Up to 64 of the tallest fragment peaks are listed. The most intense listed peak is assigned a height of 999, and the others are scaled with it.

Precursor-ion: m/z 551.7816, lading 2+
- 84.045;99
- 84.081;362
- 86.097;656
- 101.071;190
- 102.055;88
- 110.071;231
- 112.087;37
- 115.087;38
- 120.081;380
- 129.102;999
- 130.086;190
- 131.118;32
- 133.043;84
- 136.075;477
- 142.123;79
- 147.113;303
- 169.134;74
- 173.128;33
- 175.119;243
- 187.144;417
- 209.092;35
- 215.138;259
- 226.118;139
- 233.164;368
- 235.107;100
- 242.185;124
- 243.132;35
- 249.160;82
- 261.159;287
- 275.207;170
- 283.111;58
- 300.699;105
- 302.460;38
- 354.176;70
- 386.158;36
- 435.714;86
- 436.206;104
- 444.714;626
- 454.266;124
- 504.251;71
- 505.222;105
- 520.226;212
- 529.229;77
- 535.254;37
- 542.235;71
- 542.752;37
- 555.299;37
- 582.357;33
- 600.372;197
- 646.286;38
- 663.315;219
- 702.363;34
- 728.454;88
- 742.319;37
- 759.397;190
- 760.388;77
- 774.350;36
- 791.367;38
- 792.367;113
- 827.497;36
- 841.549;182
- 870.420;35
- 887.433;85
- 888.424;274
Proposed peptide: LTPQQIC(cam)DK 99%
Molecular formula: C46H79N13O16S
Calculated mass: 1101.5488 Da
Explained intensity: 50%
Stretches of unproven order: L1-T2, I6-D8
Labelled peaks: {"84.045": "imm. Q-NH3", "84.081": "imm. K-NH3", "86.097": "imm. L/I", "101.071": "imm. Q", "129.102": "y1-H2O", "130.086": "y1-NH3", "133.043": "imm. C(cam)", "147.113": "y1", "187.144": "a2", "215.138": "b2", "354.176": "int. PQQ", "435.714": "y7-H2O²⁺", "436.206": "y7-NH3²⁺", "444.714": "y7²⁺", "535.254": "y4", "646.286": "y5-NH3", "663.315": "y5", "742.319": "int. PQQIC(cam)D", "774.350": "y6-NH3", "791.367": "y6", "870.420": "y7-H2O", "888.424": "y7"}

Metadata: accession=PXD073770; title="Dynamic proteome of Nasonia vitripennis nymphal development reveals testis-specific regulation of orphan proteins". The analysed material came from Nasonia vitripennis. Proteins were subjected to digestion with trypsin. The experiment used Q Exactive HF as its mass spectrometer.